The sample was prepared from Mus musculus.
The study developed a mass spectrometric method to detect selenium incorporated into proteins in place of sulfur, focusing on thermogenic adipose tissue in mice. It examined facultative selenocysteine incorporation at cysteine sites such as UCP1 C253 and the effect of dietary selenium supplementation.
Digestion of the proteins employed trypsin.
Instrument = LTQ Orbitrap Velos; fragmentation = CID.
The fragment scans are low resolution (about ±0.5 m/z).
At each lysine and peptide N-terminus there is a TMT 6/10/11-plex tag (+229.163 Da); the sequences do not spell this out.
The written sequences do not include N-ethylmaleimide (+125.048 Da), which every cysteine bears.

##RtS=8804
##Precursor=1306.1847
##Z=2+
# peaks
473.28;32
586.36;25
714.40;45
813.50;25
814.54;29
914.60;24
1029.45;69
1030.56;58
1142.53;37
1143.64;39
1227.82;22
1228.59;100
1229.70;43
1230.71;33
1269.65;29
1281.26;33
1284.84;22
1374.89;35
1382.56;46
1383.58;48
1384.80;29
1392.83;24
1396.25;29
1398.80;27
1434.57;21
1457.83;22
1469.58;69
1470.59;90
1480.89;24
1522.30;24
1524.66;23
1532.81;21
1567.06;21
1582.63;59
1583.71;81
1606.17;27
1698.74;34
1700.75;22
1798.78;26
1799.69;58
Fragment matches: [(473.28, "b3"), (586.36, "b4"), (714.40, "b5"), (813.50, "b6"), (914.60, "b7"), (1029.45, "b8"), (1142.53, "b9"), (1269.65, "b11-NH3"), (1382.56, "y10"), (1383.58, "y10 isotope"), (1469.58, "y11"), (1582.63, "y12"), (1798.78, "y14")]
Candidate peptides:
1. ATAIQVTDISGGCGAMYEIK - very likely, 90%
PTMs: only the fixed ones
Formula: C108[13C]8H189N25[15N]2O36S2
Theoretical neutral mass: 2610.3439 Da
Error: +4.2 ppm
Intensity explained: 35%
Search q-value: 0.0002
Source protein: BolA-like protein 3 (Bola3, Q8CEI1)
Location: 50-69
Species: Mus musculus
Observed mass: 2610.355 Da
Stretches of unproven order: A1-A3, G11-K20